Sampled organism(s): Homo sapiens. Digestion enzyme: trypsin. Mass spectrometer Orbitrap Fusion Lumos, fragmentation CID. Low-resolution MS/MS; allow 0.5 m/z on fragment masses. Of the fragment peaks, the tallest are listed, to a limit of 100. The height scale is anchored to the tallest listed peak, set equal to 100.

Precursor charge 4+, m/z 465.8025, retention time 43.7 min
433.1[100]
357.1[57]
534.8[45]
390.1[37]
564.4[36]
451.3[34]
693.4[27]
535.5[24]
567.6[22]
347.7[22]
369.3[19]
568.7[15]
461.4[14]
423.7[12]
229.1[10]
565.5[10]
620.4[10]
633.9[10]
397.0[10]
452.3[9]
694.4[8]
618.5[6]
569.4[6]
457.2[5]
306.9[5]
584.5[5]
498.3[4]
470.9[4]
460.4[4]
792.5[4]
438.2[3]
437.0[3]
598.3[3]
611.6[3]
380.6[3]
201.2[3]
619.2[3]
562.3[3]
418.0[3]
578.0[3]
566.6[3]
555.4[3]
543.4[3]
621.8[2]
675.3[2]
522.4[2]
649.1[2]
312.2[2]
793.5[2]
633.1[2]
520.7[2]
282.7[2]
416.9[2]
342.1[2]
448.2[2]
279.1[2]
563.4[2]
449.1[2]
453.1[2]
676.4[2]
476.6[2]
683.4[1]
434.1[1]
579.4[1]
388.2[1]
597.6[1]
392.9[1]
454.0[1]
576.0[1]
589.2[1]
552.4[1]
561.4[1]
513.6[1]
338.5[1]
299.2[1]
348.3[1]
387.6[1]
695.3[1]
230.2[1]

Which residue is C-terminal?
Lysine, K.

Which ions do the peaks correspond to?
| m/z | ion |
|---|---|
| 451.3 | y1 |
| 564.4 | y2 |
| 693.4 | y3 |
| 792.5 | y4 |
| 397.0 | y4²⁺ |
| 562.3 | y7²⁺ |
| 534.8 | b4²⁺ |
| 357.1 | b4³⁺ |
| 584.5 | b5²⁺ |
| 390.1 | b5³⁺ |
| 649.1 | b6²⁺ |
| 369.3 | b1²⁺ or y7-H2O³⁺ |
| 433.1 | b6³⁺ or y1-H2O |
| 461.4 | prec-H2O⁴⁺ |
| 452.3 | y1 iso1 |
| 565.5 | y2 iso1 |
| 694.4 | y3 iso1 |
| 793.5 | y4 iso1 |

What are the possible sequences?
1) [TMTpro]-K[TMTpro]PPHVELK[TMTpro] 0.98

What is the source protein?
Testis-expressed protein 2 (TEX2, Q8IWB9), residues 1052 to 1059.

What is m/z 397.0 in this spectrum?
m/z 397.0 is assigned as y4²⁺, that is, the last 4 residues (VELK), charge 2+.